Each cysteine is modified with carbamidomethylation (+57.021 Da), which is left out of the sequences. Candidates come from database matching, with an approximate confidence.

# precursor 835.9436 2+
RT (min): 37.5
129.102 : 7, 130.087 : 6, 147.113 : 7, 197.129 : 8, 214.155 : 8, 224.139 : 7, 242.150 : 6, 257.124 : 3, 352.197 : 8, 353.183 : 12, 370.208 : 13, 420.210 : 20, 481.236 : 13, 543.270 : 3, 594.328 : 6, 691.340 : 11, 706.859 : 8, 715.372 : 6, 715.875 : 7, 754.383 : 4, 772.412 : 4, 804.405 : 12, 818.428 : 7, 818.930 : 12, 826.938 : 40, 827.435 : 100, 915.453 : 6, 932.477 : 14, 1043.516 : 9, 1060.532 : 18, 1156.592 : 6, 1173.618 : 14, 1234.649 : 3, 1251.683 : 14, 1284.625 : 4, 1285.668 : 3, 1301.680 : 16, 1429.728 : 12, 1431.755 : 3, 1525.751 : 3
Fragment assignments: y1 147.11; y4 420.21; y6 691.34; y8 932.48; y9 1060.53; y10 1173.62; y11 1301.68; y12 1429.73; y12++ 715.37; b2 242.15; b3 370.21; b10 1251.68; y1-H2O 129.10; y1-NH3 130.09; y8-NH3 915.45; y9-NH3 1043.52; y10-NH3 1156.59; y12-NH3++ 706.86; b2-H2O 224.14; b3-H2O 352.20; b3-NH3 353.18; b4-NH3 481.24; b5-NH3 594.33; b10-NH3 1234.65; b13-NH3++ 754.38; a2 214.16; parent-H2O++ 826.94; parent-NH3++ 827.44; int. QQ 257.12; y12++ isotope 715.88
Candidate peptides: {"QLQQLQQLRDSGEK": "99%"}
Mods: none
Formula: C69H119N23O25
Theoretical neutral mass: 1669.8747 Da
Precursor mass error: -1.3 ppm
Order not fixed by the main ion series: Q1-L2, Q7-L8, R9-D10, S11-E13

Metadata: Sampled organism(s): Homo sapiens. The proteins underwent trypsin digestion. The fragments were produced by HCD.